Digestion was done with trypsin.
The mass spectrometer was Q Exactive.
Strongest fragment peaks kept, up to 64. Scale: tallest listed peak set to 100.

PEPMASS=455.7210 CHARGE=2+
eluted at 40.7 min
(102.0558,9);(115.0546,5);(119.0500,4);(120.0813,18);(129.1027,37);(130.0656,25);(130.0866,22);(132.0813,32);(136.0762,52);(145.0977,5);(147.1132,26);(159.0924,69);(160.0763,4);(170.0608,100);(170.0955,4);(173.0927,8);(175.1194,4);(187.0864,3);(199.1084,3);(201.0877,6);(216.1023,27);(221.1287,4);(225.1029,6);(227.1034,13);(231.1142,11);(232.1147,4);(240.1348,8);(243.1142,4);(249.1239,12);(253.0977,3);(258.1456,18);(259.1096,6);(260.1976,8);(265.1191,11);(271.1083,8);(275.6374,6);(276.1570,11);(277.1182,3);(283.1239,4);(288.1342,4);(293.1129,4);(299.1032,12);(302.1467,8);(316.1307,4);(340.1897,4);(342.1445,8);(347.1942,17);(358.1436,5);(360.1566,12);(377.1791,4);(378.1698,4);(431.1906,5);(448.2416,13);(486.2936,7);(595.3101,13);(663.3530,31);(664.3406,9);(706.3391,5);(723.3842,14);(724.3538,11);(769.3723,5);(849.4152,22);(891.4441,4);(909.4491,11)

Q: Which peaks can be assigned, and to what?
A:
| m/z | ion |
|---|---|
| 147.1132 | y1 |
| 276.1570 | y2 |
| 347.1942 | y3 |
| 448.2416 | y4 |
| 595.3101 | y5 |
| 724.3538 | y6 |
| 316.1307 | b2 |
| 129.1027 | y1-H2O |
| 130.0866 | y1-NH3 |
| 258.1456 | y2-H2O |
| 706.3391 | y6-H2O |
| 288.1342 | a2 |
| 360.1566 | internal EFT-H2O |
| 378.1698 | internal EFT |
| 102.0558 | imm. E |
| 120.0813 | imm. F |
| 159.0924 | imm. W |

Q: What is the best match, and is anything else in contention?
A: WEFTAEK 0.99

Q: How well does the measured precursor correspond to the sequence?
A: The theoretical m/z is 455.7189, which gives an error of +4.6 ppm.